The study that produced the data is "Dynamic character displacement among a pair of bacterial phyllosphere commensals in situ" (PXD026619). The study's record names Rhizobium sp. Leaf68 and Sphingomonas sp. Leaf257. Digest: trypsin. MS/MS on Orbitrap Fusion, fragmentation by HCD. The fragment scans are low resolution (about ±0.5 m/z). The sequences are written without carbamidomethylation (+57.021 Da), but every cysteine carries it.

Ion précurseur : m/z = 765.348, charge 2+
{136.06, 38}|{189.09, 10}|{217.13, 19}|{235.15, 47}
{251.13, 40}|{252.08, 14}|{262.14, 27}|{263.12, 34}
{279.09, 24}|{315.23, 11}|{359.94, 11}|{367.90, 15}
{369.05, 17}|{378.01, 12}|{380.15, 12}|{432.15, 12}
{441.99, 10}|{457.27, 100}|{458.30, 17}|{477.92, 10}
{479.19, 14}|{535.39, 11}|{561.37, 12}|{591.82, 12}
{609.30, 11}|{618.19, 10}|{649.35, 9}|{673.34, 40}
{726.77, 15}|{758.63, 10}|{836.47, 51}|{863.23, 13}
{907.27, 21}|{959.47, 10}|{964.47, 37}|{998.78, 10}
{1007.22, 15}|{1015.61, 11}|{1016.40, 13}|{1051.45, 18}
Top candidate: VYDTSGAYTDPNAR (secure)
PTMs: none
Explained intensity: 52%
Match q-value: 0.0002
Source protein: Phosphomethylpyrimidine synthase (thiC, A0A147IX51)
Protein positions: 48-61
Order taken from the database: V1-Y2, T9-D10, P11-R14
What each peak is: 457.27 [y4], 673.34 [y6], 836.47 [y7], 907.27 [y8], 964.47 [y9], 1051.45 [y10], 263.12 [b2], 378.01 [b3], 479.19 [b4], 235.15 [a2], 136.06 [immonium Y], 458.30 [y4 isotope]